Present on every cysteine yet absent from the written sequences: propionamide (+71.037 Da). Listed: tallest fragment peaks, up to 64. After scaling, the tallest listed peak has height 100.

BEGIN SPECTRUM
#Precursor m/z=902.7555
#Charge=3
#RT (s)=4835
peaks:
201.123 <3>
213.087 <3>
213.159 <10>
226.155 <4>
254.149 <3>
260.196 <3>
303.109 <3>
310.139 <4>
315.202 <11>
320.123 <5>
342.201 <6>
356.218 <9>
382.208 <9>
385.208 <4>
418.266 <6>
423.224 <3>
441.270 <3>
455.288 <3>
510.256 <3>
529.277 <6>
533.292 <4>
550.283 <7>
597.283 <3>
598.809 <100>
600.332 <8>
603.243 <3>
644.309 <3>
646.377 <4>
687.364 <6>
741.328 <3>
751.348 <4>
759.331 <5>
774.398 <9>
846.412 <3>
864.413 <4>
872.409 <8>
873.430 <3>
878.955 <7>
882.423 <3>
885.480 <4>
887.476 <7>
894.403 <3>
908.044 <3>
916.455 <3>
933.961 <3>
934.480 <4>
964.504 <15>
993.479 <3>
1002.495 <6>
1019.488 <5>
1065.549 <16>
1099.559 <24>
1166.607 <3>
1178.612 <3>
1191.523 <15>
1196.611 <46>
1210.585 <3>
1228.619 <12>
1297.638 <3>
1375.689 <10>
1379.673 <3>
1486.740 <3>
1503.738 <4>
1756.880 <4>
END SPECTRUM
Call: LGVDQMDLFGDMSTPPDLSSPTSPAK [0.98]
Modified residues: none; Chemical formula: C116H184N28O42S2; Calculated monoisotopic mass: 2705.2564 Da; Explained intensity: 60%; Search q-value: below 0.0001; Protein match: DAB adaptor protein 2 (DAB2, A0A3Q1LKF9); Species: Bos taurus; Observed mass: 2705.245 Da
Assignments: 598.809 y(12)^2, 1196.611 y(12), 1099.559 y(11), 1191.523 b(11), 315.202 y(3), 774.398 y(8), 872.409 b(8), 600.332 y(6), 887.476 y(9), 550.283 y(11)^2, 1002.495 y(10), 687.364 y(7), 320.123 int FGD, 1019.488 b(9), 759.331 b(7), 310.139 int PPD, 385.208 b(4), 423.224 int PPDL, 1178.612 y(12)-H2O, 213.087 int PD, 510.256 int PPDLS, 597.283 int PPDLSS, 741.328 b(7)-H2O, 201.123 y(2)-NH3, 644.309 b(6)

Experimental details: The sample originates from Bos taurus. Recorded for this sample: strain: German Holstein; material: kidney cortex and medulla; medium: total mixed ration, 15% crude protein. The digesting enzyme was trypsin. Data acquired on Q Exactive HF.